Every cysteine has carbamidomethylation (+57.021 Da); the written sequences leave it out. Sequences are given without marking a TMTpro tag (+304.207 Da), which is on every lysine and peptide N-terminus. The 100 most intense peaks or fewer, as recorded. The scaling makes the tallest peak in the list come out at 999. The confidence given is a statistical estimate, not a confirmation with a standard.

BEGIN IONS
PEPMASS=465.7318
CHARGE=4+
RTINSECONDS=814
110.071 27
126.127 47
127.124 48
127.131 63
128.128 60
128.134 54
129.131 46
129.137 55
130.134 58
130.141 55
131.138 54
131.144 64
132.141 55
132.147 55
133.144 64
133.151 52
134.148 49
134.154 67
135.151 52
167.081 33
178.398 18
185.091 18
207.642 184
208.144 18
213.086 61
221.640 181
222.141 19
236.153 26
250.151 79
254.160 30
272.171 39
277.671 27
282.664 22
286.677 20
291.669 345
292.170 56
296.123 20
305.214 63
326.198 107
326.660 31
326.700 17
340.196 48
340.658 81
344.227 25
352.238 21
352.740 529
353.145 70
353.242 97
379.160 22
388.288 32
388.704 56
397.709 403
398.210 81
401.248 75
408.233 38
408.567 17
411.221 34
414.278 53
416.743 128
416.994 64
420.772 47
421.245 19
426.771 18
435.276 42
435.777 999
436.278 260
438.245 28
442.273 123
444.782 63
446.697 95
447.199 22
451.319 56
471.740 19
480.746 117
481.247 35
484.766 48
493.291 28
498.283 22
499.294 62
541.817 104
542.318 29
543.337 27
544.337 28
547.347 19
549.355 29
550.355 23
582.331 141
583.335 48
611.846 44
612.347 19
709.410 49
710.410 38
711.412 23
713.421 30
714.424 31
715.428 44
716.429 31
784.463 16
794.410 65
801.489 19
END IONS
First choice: HGT(ph)PDPS(ph)PRK
Estimated confidence: 0.99
PTMs: phosphorylation on T3 and phosphorylation on S7; Formula: C62[13C]14H126N18[15N]4O27P2; Calculated monoisotopic mass: 1858.8989 Da; Precursor error: -0.4 ppm; Share of listed intensity explained: 73%; Taxon: Homo sapiens
Peak identities:
ion	m/z
y5-H3PO4 2+	435.78
y3 2+	352.74
b5-H3PO4 2+	397.71
b3-H3PO4 2+	291.67
y5-H3PO4 2+ isotope	436.28
b1 2+	221.64
b3-H3PO4	582.33
b1	442.27
y7-H3PO4 2+	541.82
y3 2+ isotope	353.24
b5 2+	446.70
b5-H3PO4 2+ isotope	398.21
b3 2+	340.66
b2 2+	250.15
reporter	134.15
b5-H3PO4	794.41
reporter	133.14
reporter	131.14
tag ion	305.21
reporter	127.13
b2	499.29
internal PD	213.09
reporter	128.13
reporter	130.13
y1	451.32
b3-H3PO4 2+ isotope	292.17
reporter	129.14
reporter	132.15
reporter	130.14
reporter	132.14
reporter	128.13
reporter	131.14
a1	414.28
reporter	133.15
reporter	135.15
reporter	134.15
reporter	127.12
b4-H3PO4 2+	340.20
y5 2+	484.77
b3-H3PO4 isotope	583.34
reporter	126.13
reporter	129.13
internal PR	254.16
y7-H3PO4 2+ isotope	542.32
y6-H3PO4 2+	493.29
immonium H	110.07
y3-NH3 2+	344.23
b5 2+ isotope	447.20
b1 2+ isotope	222.14
internal PD-CO	185.09

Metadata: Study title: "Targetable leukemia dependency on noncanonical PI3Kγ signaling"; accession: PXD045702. The sample derives from Homo sapiens. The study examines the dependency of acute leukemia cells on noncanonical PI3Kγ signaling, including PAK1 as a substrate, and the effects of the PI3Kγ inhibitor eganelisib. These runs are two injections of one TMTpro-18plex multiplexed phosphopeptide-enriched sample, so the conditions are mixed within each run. Experimental condition: extract: phosphopeptide enrichment (Fe-NTA). The digesting enzyme was trypsin. Acquisition details: instrument Orbitrap Fusion Lumos, fragmentation HCD.